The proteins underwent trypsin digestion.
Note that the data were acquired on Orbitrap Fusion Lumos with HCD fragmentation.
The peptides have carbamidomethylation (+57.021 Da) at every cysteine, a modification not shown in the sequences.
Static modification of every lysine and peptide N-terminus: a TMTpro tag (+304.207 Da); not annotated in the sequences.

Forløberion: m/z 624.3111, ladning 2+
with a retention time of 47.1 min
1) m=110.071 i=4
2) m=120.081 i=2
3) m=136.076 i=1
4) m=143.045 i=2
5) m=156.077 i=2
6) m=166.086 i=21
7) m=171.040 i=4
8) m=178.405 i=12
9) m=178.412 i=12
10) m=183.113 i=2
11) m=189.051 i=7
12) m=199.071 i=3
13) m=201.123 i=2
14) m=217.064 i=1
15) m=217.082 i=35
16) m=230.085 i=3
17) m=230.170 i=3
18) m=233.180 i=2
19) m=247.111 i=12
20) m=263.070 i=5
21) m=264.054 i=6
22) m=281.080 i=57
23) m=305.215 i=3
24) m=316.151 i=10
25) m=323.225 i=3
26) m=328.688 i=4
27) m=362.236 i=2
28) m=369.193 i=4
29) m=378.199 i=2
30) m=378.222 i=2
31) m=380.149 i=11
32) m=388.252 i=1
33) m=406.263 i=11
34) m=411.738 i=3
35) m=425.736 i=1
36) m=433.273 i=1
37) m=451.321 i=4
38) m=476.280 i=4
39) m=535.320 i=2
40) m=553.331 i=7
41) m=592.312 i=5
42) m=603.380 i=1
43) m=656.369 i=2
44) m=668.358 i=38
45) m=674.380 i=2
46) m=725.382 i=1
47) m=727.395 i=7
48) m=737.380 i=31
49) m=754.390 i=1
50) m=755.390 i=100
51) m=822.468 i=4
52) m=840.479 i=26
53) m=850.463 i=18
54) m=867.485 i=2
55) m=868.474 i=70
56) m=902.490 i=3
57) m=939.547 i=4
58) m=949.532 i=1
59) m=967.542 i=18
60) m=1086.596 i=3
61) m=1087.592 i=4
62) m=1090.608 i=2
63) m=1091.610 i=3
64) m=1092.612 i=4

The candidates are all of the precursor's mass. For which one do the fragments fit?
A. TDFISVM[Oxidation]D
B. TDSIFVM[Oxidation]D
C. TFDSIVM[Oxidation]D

Result: C, TFDSIVM[Oxidation]D.

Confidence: 99%
Peak labels: immonium F (120.08), internal-SI-H2O (183.11), internal-SI (201.12), y2-CH4SO (217.08), internal-VM[Oxidation] (247.11), y2-H2O (263.07), y2 (281.08), tag ion (305.22), y3-CH4SO (316.15), y3 (380.15), b1 (406.26), b2-H2O (535.32), b2 (553.33), parent-CH4SO^2+ (592.31), b3 (668.36), a4 (727.40), b4-H2O (737.38), b4 (755.39), a5 (840.48), b5-H2O (850.46), b5 (868.47), a6 (939.55), b6-H2O (949.53), b6 (967.54)